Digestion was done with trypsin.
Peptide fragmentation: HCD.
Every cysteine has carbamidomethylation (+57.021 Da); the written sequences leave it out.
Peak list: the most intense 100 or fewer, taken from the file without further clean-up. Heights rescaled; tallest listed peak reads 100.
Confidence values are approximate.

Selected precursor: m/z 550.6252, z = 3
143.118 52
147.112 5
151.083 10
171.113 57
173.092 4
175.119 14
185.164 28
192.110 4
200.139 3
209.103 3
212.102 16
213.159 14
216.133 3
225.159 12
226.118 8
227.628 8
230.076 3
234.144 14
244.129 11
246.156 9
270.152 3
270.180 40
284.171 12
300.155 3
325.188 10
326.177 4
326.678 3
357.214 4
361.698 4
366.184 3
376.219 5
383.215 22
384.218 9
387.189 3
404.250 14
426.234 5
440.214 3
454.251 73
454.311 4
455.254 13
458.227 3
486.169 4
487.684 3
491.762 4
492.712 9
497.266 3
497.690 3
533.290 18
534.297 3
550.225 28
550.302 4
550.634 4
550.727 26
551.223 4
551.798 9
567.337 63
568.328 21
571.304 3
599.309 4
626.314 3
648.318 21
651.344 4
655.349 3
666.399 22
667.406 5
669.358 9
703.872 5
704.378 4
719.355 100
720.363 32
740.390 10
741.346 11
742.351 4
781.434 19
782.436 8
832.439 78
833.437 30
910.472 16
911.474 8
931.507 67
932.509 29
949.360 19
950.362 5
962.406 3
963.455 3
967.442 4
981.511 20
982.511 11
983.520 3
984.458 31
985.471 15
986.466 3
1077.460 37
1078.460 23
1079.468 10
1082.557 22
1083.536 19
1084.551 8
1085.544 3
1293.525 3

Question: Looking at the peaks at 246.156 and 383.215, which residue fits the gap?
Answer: They sit 137.059 apart, and that matches histidine (H) (residue mass 137.059).

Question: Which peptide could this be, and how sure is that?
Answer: KDPNLTAEDVIAHAR, 0.99

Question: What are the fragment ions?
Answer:
| m/z | ion |
|---|---|
| 175.119 | y1 |
| 246.156 | y2 |
| 383.215 | y3 |
| 192.110 | y3^2+ |
| 454.251 | y4 |
| 227.628 | y4^2+ |
| 567.337 | y5 |
| 284.171 | y5^2+ |
| 666.399 | y6 |
| 781.434 | y7 |
| 910.472 | y8 |
| 981.511 | y9 |
| 1082.557 | y10 |
| 655.349 | y12^2+ |
| 703.872 | y13^2+ |
| 244.129 | b2 |
| 669.358 | b6 |
| 740.390 | b7 |
| 984.458 | b9 |
| 1083.536 | b10 |
| 366.184 | y3-NH3 |
| 325.188 | y6-NH3^2+ |
| 226.118 | b2-H2O |
| 651.344 | b6-H2O |
| 326.177 | b6-H2O^2+ |
| 361.698 | b7-H2O^2+ |
| 967.442 | b9-NH3 |
| 216.133 | a2 |
| 426.234 | int. PNLT |
| 440.214 | int. DPNL |
| 626.314 | int. PNLTAE |
| 326.678 | b6-H2O^2+ isotope |
| 384.218 | y3 isotope |
| 455.254 | y4 isotope |
| 667.406 | y6 isotope |
| 704.378 | y13^2+ isotope |
| 782.436 | y7 isotope |
| 911.474 | y8 isotope |
| 982.511 | y9 isotope |
| 983.520 | y9 2nd isotope |

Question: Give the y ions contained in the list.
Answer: y1, y2, y3, y4, y5, y6, y7, y8, y9, y10, y12 and y13.

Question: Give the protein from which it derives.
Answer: Long-chain-fatty-acid--CoA ligase (AZI86_14930, A0A150WKD9, Bdellovibrio bacteriovorus), residues 504 to 518.

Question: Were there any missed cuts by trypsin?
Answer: 1, on the C-terminal side of K1.